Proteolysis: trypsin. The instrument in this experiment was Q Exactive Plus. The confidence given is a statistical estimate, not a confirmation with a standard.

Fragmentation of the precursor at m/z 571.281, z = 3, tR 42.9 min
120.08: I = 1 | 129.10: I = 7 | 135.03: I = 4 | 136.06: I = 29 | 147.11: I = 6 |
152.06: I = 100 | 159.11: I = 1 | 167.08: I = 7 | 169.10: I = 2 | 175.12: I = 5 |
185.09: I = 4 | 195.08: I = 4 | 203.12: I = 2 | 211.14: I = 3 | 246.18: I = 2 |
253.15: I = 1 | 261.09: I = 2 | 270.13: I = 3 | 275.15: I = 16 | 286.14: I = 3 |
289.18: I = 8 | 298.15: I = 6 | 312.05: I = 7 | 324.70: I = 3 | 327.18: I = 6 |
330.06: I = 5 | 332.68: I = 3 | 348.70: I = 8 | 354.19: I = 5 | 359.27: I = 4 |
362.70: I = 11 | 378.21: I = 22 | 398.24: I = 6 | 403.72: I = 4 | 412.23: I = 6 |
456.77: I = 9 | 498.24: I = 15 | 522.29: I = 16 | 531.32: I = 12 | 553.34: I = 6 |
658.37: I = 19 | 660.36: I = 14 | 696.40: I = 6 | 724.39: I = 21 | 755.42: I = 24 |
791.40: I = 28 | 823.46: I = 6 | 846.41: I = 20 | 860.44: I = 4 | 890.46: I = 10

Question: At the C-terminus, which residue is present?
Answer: Lysine, written K.

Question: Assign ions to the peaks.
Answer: 147.11 [y1] | 246.18 [y2] | 359.27 [y3] | 531.32 [y5] | 660.36 [y6] | 791.40 [y7] | 890.46 [y8] | 129.10 [y1-H2O] | 327.18 [b6-H3PO4²⁺] | 724.39 [b7-H3PO4] | 362.70 [b7-H3PO4²⁺] | 823.46 [b8-H3PO4] | 412.23 [b8-H3PO4²⁺] | 286.14 [GDL internal]

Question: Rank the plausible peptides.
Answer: KRPAS(ph)MAVMEGDLVK (prob. 0.99)